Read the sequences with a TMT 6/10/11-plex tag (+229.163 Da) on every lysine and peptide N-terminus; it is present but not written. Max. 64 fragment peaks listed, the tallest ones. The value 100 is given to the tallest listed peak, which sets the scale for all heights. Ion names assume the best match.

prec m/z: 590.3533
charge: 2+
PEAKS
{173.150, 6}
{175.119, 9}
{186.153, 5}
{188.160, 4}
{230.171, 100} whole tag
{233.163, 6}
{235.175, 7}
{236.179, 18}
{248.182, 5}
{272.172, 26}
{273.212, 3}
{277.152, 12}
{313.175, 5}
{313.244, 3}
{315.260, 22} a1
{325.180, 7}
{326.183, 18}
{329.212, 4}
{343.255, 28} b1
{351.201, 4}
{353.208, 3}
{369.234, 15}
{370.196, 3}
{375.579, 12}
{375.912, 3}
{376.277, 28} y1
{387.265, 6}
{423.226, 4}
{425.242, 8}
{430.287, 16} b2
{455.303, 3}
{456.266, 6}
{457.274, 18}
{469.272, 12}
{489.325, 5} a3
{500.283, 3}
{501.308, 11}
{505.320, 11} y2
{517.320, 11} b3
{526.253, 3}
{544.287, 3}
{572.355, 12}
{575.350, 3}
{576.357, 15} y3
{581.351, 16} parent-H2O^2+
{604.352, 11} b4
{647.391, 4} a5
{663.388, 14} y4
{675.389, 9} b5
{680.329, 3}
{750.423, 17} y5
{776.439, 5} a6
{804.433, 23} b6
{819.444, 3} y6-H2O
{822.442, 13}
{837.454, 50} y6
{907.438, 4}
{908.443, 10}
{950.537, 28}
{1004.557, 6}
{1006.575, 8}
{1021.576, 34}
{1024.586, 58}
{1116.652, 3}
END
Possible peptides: {"LSSSAEK": "very high"}
PTMs: only the fixed ones
Formula: C45[13C]8H92N10[15N]2O17
Mass error: +0.7 ppm
Bonds covered: 6 of 6
Measured neutral mass: 1178.692 Da

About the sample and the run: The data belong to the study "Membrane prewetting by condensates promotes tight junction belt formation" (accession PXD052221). Organism of origin: Canis lupus familiaris. The sample: strain: MDCK-II. The protein sample was treated with trypsin for digestion. Mass spectrometer used: Orbitrap Fusion Lumos.